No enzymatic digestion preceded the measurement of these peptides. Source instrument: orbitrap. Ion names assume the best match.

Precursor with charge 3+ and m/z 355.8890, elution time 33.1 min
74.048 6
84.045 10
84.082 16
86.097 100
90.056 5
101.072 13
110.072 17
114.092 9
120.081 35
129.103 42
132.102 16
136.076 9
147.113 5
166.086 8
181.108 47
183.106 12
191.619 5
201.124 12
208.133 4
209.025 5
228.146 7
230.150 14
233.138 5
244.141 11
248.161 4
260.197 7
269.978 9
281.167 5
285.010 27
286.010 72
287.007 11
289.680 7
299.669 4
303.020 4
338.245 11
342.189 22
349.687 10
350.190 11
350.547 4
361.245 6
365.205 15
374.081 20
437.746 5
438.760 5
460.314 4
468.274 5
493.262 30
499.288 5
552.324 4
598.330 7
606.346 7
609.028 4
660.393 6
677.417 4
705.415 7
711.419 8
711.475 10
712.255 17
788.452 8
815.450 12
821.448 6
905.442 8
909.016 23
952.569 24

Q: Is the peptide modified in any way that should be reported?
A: Nope.

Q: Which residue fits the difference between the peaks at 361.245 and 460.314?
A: A difference of 99.069 is observed; it matches valine (V), residue mass 99.068.

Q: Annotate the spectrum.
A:
mz,ion
84.045,imm. Q-NH3
84.082,imm. K-NH3
86.097,imm. L/I
101.072,imm. Q
110.072,imm. H
114.092,y(1)-H2O
132.102,y(1)
183.106,b(3)++
228.146,b(2)
260.197,y(2)
361.245,y(3)
365.205,b(3)
460.314,y(4)
493.262,b(4)
606.346,b(5)
677.417,a(6)
705.415,b(6)
788.452,b(7)-H2O

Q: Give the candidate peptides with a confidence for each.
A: ARHQLVTKI [very high, 99%]

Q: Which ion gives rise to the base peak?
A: What appears at m/z 86.097 is imm. L/I, namely the immonium ion of leucine or isoleucine.

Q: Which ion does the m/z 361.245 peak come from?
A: That's y(3) at m/z 361.245, in other words the last 3 residues (TKI), charge 1+.

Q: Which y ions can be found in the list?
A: y1, y2, y3 and y4.

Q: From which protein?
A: StAR-related lipid transfer protein 13 (STARD13, Q9Y3M8), residues 46 to 54.